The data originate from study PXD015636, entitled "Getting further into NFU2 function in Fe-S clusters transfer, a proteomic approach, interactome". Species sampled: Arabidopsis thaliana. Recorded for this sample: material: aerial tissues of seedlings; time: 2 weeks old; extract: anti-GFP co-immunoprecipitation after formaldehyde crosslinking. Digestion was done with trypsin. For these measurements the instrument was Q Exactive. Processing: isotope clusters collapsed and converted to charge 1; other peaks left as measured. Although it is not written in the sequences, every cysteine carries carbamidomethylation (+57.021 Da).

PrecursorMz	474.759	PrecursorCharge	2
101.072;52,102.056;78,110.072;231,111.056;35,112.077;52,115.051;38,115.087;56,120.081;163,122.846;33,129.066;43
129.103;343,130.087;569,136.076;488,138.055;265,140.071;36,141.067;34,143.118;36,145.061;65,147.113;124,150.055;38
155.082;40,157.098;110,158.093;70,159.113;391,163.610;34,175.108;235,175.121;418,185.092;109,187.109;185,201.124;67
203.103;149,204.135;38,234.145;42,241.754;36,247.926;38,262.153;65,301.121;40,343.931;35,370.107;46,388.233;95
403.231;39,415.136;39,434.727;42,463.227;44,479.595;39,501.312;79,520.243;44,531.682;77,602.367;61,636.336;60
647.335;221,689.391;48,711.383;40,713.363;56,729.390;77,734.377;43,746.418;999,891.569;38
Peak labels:
m/z 175.121: y(1)
m/z 388.233: y(3)
m/z 501.312: y(4)
m/z 602.367: y(5)
m/z 689.391: y(6)
m/z 746.418: y(7)
m/z 203.103: b(2)
m/z 158.093: y(1)-17
m/z 729.390: y(7)-17
m/z 185.092: b(2)-18
m/z 175.108: a(2)
Rank 1: TTGSTLVNR
Estimated confidence: 99%
Mods: none
Chemical formula: C38H69N13O15
Calculated monoisotopic mass: 947.5036 Da
Backbone bonds with an ion: 6 of 8
Neutral mass: 947.503 Da